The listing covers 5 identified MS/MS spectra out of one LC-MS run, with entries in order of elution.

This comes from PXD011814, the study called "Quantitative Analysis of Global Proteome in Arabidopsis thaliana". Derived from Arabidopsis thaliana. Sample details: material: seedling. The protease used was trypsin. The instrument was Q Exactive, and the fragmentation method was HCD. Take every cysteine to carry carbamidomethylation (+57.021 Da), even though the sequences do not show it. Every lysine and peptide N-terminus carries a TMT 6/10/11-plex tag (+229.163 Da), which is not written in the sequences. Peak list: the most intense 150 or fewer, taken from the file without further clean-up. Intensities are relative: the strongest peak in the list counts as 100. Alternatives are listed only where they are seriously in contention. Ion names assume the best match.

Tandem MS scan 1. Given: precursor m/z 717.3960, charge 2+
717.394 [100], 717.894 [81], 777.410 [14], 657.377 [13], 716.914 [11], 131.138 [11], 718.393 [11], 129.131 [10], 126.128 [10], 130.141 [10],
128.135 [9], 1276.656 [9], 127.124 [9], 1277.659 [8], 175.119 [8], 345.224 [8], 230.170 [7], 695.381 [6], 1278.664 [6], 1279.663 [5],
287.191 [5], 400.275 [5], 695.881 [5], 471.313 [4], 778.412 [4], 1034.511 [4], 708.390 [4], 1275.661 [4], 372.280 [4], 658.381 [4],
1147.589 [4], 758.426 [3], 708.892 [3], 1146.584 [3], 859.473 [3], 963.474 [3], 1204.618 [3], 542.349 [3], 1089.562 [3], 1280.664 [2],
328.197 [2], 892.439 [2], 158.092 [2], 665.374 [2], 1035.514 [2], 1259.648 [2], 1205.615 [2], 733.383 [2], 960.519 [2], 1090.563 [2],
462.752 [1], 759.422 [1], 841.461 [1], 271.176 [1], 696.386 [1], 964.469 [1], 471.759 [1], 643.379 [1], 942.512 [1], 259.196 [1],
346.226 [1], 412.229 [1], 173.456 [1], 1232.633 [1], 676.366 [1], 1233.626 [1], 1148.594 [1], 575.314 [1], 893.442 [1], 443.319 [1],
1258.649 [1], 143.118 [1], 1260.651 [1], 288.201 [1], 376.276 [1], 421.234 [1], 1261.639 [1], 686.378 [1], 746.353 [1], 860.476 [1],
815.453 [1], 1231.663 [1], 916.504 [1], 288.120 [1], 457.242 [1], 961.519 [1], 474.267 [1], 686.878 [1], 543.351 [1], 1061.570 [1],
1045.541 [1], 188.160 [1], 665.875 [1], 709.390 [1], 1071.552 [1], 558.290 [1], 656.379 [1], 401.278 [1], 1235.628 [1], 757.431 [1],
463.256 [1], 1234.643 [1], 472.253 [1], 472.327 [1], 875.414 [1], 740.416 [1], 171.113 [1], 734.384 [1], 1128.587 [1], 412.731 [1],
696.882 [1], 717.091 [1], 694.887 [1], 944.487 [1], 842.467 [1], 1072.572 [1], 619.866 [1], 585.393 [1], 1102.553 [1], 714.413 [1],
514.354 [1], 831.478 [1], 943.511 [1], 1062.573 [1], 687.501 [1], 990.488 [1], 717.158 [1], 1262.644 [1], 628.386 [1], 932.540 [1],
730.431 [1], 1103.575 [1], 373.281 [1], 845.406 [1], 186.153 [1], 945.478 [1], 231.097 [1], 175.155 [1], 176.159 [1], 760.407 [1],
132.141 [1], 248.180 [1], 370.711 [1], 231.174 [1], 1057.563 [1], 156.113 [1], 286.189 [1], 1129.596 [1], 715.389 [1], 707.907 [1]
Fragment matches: y(1) 175.12, y(2) 288.20, y(3) 345.22, y(4) 474.27, y(5) 575.31, y(6) 676.37, y(7) 777.41, y(8) 892.44, y(9) 963.47, y(10) 1034.51, y(11) 1147.59, b(1) 287.19, b(2) 400.28, b(3) 471.31, b(4) 542.35, b(5) 657.38, b(6) 758.43, b(7) 859.47, b(8) 960.52, b(9) 1089.56, b(10) 1146.58, y(1)-17 158.09, y(2)-17 271.18, y(3)-17 328.20, y(4)-17 457.24, y(5)-17 558.29, y(8)-17 875.41, b(6)-18 740.42, b(7)-18 841.46, b(8)-18 942.51, b(9)-18 1071.55, a(1) 259.20, a(2) 372.28, a(3) 443.32, a(4) 514.35, a(6) 730.43, a(7) 831.48, a(9) 1061.57, p-18^2 708.39, p^2 717.39, int GL-28 143.12, int GL 171.11, int TE 231.10, int ADT 288.12, cleaved tag 230.17, reporter ion 126.13, reporter ion 127.12, reporter ion 128.14, reporter ion 129.13, reporter ion 130.14, reporter ion 131.14, reporter ion 13C 132.14, cleaved tag 13C 231.17, y(3) 13C 346.23, a(2) 13C 373.28, b(2) 13C 401.28, b(4) 13C 543.35, b(5) 13C 658.38, p-18^2 13C 708.89, p-18^2 13C2 709.39, p^2 13C 717.89, p^2 13C2 718.39, y(7) 13C 778.41, b(7)-18 13C 842.47, b(7) 13C 860.48, y(8) 13C 893.44, b(8)-18 13C 943.51, b(8) 13C 961.52, y(9) 13C 964.47, y(10) 13C 1035.51, a(9) 13C 1062.57, b(9) 13C 1090.56, y(11) 13C 1148.59
Potential peptides:
  GLAADTTTEGLR [near certain]
Calculated monoisotopic mass: 1432.7725 Da; Bonds covered: 11 of 11; Protein match: UBP1-associated protein 2C (UBA2C, Q9LKA4); Protein's organism: Arabidopsis thaliana; Neutral mass: 1432.777 Da

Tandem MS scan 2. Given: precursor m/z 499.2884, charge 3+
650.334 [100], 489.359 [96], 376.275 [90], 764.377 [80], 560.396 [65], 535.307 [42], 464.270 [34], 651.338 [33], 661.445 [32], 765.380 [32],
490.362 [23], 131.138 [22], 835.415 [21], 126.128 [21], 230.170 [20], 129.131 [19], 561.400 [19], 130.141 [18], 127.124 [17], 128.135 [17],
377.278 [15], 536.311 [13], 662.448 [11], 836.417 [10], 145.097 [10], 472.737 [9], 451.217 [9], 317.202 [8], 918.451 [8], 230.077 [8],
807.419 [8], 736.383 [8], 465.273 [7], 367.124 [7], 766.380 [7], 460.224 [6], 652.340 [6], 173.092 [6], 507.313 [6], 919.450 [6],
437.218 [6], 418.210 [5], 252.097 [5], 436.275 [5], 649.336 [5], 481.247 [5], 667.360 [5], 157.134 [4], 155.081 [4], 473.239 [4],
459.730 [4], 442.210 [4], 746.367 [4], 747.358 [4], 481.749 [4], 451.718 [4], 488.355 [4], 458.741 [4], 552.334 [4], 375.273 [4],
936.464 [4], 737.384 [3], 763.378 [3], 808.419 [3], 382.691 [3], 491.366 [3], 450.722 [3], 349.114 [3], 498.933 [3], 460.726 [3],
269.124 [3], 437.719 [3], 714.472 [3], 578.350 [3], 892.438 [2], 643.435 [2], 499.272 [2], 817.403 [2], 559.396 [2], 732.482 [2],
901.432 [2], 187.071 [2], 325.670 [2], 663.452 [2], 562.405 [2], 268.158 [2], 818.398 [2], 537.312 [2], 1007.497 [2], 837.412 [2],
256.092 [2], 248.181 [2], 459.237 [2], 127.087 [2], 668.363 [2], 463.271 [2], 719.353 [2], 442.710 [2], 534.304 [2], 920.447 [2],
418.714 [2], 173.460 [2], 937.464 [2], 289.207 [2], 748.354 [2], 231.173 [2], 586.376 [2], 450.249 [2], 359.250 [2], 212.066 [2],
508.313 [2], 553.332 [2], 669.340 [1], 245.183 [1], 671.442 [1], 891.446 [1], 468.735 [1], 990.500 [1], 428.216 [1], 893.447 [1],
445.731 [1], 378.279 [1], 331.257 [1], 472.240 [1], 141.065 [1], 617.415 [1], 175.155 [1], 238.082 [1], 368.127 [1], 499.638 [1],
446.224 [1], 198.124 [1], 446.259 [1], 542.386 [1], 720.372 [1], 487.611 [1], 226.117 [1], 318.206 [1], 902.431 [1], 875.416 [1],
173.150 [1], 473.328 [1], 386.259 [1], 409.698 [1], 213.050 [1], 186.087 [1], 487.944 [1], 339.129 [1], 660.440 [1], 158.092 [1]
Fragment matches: y(1) 376.28, y(2) 489.36, y(2)^2 245.18, y(3) 560.40, y(4) 661.45, y(5) 732.48, b(1) 317.20, b(2) 464.27, b(3) 535.31, b(4) 650.33, b(5) 764.38, b(6) 835.42, b(7) 936.46, b(8) 1007.50, y(1)-17 359.25, y(3)-18 542.39, y(4)-18 643.44, y(5)-18 714.47, b(2)-18 446.26, b(5)-18 746.37, b(6)-18 817.40, b(7)-18 918.45, a(1) 289.21, a(2) 436.28, a(3) 507.31, a(5) 736.38, a(6) 807.42, int AT-28 145.10, int AT-18 155.08, int NA-28 158.09, int AT 173.09, int NA 186.09, int AD 187.07, int DN 230.08, cleaved tag 230.17, reporter ion 126.13, reporter ion 127.12, reporter ion 128.14, reporter ion 129.13, reporter ion 130.14, reporter ion 131.14, cleaved tag 13C 231.17, b(1) 13C 318.21, y(1) 13C 377.28, y(1) 13C2 378.28, b(2) 13C 465.27, y(2) 13C 490.36, y(2) 13C2 491.37, a(3) 13C 508.31, b(3) 13C 536.31, b(3) 13C2 537.31, y(3) 13C 561.40, y(3) 13C2 562.41, b(4) 13C 651.34, b(4) 13C2 652.34, y(4) 13C 662.45, y(4) 13C2 663.45, a(5) 13C 737.38, b(5) 13C 765.38, b(5) 13C2 766.38, a(6) 13C 808.42, b(6) 13C 836.42, b(7)-18 13C 919.45, b(7)-18 13C2 920.45, b(7) 13C 937.46
Potential peptides:
  SFADNATALK [near certain]
Calculated monoisotopic mass: 1494.8448 Da; Bonds covered: 9 of 9; Neutral mass: 1494.843 Da

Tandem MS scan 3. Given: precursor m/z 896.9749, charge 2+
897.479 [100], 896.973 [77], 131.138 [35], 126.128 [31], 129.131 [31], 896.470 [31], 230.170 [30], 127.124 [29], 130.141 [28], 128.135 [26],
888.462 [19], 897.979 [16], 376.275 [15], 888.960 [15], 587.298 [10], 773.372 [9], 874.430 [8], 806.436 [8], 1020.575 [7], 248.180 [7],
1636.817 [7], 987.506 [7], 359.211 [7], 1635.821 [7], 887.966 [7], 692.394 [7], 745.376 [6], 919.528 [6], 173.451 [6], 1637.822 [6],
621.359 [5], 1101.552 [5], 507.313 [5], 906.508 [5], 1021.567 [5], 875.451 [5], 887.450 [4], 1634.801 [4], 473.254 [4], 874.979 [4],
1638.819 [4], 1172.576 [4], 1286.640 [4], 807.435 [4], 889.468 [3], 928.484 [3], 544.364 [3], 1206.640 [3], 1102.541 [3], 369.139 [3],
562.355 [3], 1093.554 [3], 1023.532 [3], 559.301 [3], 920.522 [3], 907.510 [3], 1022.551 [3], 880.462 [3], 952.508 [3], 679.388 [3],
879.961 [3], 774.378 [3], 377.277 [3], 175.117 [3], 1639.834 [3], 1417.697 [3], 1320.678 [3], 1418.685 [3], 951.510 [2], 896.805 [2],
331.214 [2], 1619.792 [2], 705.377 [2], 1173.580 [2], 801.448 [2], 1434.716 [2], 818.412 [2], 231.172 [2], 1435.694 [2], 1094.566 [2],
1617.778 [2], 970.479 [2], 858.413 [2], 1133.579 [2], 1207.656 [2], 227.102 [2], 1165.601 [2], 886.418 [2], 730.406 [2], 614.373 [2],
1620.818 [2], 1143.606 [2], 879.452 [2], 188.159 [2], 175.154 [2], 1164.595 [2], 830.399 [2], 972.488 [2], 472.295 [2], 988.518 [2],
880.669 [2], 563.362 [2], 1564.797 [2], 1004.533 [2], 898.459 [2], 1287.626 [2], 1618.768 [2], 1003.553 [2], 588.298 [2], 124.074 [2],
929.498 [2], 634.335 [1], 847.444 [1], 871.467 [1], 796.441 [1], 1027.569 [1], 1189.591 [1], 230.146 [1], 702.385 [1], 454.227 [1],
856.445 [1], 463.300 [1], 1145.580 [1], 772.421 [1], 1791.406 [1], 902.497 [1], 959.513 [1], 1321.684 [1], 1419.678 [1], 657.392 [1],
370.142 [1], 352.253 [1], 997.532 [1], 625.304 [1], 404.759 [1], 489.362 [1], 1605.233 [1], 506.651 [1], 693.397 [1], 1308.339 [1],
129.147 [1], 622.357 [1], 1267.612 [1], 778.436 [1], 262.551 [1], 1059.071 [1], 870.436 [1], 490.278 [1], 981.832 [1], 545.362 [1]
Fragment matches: y(1) 376.28, y(2) 507.31, y(3) 621.36, y(4) 692.39, y(5) 806.44, y(6) 919.53, y(7) 1020.58, y(8) 1206.64, y(9) 1320.68, y(10) 1434.72, b(1) 359.21, b(2) 473.25, b(3) 587.30, b(4) 773.37, b(5) 874.43, b(6) 987.51, b(7) 1101.55, b(8) 1172.58, b(9) 1286.64, b(10) 1417.70, y(6)-17 902.50, y(7)-17 1003.55, b(6)-17 970.48, a(1) 331.21, a(3) 559.30, a(4) 745.38, a(6) 959.51, p-18^2 887.97, p-17^2 888.46, p^2 896.97, cleaved tag 230.17, reporter ion 126.13, reporter ion 127.12, reporter ion 128.14, reporter ion 129.13, reporter ion 130.14, reporter ion 131.14, cleaved tag 13C 231.17, y(1) 13C 377.28, b(3) 13C 588.30, y(3) 13C 622.36, y(4) 13C 693.40, b(4) 13C 774.38, y(5) 13C 807.44, p-17^2 13C 888.96, p-17^2 13C2 889.47, p^2 13C 897.48, p^2 13C2 897.98, b(6) 13C 988.52, b(8) 13C 1173.58, y(9) 13C 1321.68
Potential peptides:
  ENNWTLNANMK [near certain]
Calculated monoisotopic mass: 1791.9343 Da; Bonds covered: 10 of 10; Protein match: Outer envelope pore protein 21B, chloroplastic (OEP21B, Q9FPG2); Protein's organism: Arabidopsis thaliana; Neutral mass: 1791.935 Da

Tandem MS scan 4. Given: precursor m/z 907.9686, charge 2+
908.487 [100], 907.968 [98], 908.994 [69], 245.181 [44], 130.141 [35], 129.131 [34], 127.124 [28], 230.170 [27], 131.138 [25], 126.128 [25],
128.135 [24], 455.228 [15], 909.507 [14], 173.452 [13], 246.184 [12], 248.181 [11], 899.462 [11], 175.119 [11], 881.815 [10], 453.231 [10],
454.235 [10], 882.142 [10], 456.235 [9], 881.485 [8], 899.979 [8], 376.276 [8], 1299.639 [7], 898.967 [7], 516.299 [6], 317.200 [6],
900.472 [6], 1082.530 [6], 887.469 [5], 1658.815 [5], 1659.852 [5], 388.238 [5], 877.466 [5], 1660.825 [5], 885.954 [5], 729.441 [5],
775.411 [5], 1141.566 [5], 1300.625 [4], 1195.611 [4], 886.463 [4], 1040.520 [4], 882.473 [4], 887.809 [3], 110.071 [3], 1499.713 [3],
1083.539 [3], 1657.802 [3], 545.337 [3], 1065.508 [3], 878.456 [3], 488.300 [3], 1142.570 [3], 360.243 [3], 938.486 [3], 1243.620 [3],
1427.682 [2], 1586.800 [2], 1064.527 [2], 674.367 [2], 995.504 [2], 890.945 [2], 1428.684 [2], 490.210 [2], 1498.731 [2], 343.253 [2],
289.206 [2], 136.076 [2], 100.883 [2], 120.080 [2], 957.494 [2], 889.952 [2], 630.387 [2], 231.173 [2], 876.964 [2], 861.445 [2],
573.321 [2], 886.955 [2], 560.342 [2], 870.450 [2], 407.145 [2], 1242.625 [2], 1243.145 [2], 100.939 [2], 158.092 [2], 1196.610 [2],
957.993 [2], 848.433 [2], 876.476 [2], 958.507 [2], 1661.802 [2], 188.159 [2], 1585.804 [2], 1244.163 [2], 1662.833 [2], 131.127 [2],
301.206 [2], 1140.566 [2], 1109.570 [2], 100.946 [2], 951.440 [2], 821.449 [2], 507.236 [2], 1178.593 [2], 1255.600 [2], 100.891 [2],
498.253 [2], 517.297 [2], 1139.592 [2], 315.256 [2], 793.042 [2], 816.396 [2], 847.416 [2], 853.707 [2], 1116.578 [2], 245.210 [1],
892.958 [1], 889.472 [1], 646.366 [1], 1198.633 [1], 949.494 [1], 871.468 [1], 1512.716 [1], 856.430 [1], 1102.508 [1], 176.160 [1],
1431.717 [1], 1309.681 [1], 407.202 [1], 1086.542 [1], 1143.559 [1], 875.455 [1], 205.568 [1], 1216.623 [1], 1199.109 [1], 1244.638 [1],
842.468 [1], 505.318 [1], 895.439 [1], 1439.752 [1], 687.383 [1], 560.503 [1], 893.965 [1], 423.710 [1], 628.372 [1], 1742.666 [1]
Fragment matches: y(1) 175.12, y(4) 507.24, y(8) 877.47, y(9) 1040.52, y(10) 1141.57, y(11) 1242.63, y(12) 1299.64, y(13) 1427.68, y(14) 1498.73, b(1) 317.20, b(2) 388.24, b(3) 516.30, b(4) 573.32, b(5) 674.37, b(6) 775.41, b(7) 938.49, b(8) 995.50, b(9) 1082.53, b(10) 1195.61, y(1)-17 158.09, y(4)-17 490.21, b(9)-18 1064.53, b(9)-17 1065.51, b(10)-17 1178.59, a(1) 289.21, a(2) 360.24, a(3) 488.30, p-18^2 898.97, p-17^2 899.46, p^2 907.97, Imm-Y 136.08, cleaved tag 230.17, reporter ion 126.13, reporter ion 127.12, reporter ion 128.14, reporter ion 129.13, reporter ion 130.14, reporter ion 131.14, cleaved tag 13C 231.17, b(3) 13C 517.30, b(9) 13C 1083.54, y(10) 13C 1142.57, b(10) 13C 1196.61, y(11) 13C 1243.62, y(13) 13C 1428.68
Potential peptides:
  SAQGTTYGSLLNSMR [near certain]
Calculated monoisotopic mass: 1813.9195 Da; Bonds covered: 12 of 14; Neutral mass: 1813.923 Da

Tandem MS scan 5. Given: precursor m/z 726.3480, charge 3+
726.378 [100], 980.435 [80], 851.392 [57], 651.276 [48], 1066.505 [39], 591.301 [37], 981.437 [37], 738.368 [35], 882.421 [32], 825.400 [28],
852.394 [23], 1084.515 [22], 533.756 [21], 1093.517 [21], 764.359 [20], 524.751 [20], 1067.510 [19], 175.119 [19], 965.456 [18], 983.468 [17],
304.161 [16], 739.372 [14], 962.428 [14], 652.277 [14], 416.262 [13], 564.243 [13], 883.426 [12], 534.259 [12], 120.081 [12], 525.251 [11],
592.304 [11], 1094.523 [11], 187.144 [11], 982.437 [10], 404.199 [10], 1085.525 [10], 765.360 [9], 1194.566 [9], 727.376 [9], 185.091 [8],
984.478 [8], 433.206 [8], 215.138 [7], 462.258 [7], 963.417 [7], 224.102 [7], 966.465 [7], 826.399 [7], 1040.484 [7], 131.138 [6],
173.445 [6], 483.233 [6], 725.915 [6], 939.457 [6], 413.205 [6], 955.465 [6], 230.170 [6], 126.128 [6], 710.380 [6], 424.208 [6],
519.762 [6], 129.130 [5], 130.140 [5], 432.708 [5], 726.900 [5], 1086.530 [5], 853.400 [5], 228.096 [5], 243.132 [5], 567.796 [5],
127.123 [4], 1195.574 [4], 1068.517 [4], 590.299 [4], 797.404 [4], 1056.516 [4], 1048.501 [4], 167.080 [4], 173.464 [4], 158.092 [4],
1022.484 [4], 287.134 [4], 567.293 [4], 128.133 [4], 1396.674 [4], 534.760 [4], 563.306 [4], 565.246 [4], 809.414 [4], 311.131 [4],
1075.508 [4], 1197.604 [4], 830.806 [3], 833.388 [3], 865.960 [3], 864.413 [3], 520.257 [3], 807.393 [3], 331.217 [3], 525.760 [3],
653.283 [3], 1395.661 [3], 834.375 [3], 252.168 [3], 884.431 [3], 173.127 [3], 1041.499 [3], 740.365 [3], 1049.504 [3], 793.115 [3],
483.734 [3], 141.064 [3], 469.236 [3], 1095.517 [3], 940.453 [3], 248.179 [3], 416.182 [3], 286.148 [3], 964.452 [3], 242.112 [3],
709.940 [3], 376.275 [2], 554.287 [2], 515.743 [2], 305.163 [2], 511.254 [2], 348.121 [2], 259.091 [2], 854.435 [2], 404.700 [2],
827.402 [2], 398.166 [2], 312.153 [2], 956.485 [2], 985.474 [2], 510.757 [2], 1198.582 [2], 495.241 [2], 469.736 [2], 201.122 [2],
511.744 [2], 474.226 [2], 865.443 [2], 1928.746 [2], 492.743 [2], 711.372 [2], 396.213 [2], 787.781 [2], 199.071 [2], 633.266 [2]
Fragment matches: y(1) 175.12, y(2) 304.16, y(3) 433.21, y(4) 564.24, y(5) 651.28, y(6) 764.36, y(7) 851.39, y(8) 980.44, y(9) 1093.52, y(10) 1194.57, b(1) 331.22, b(2) 462.26, b(3) 591.30, b(4) 738.37, b(5) 825.40, b(6) 882.42, b(7) 983.47, b(8) 1084.52, b(9) 1197.60, y(1)-17 158.09, y(2)-18 286.15, y(2)-17 287.13, y(5)-18 633.27, y(7)-18 833.39, y(8)-18 962.43, y(9)-18 1075.51, b(5)-18 807.39, b(6)-18 864.41, b(7)-18 965.46, b(8)-18 1066.51, b(11)-18 1395.66, a(3) 563.31, a(5) 797.40, a(8) 1056.52, int SL-28 173.13, int TI-28 187.14, int SL 201.12, int TI 215.14, int IE 243.13, int EE 259.09, int SME 348.12, Imm-F 120.08, cleaved tag 230.17, reporter ion 126.13, reporter ion 127.12, reporter ion 128.13, reporter ion 129.13, reporter ion 130.14, reporter ion 131.14, y(2) 13C 305.16, y(4) 13C 565.25, b(3) 13C 592.30, y(5) 13C 652.28, y(5) 13C2 653.28, b(4) 13C 739.37, y(6) 13C 765.36, b(5) 13C 826.40, b(5) 13C2 827.40, y(7) 13C 852.39, y(7) 13C2 853.40, b(6) 13C 883.43, b(6) 13C2 884.43, b(7)-18 13C 966.47, y(8) 13C 981.44, y(8) 13C2 982.44, b(7) 13C 984.48, b(7) 13C2 985.47, b(8)-18 13C 1067.51, b(8)-18 13C2 1068.52, b(8) 13C 1085.53, b(8) 13C2 1086.53, y(9) 13C 1094.52, y(10) 13C 1195.57, b(11)-18 13C 1396.67
Potential peptides:
  TMEFSGTTIESLSMEER [near certain]
Calculated monoisotopic mass: 2176.0231 Da; Bonds covered: 16 of 16; Neutral mass: 2176.022 Da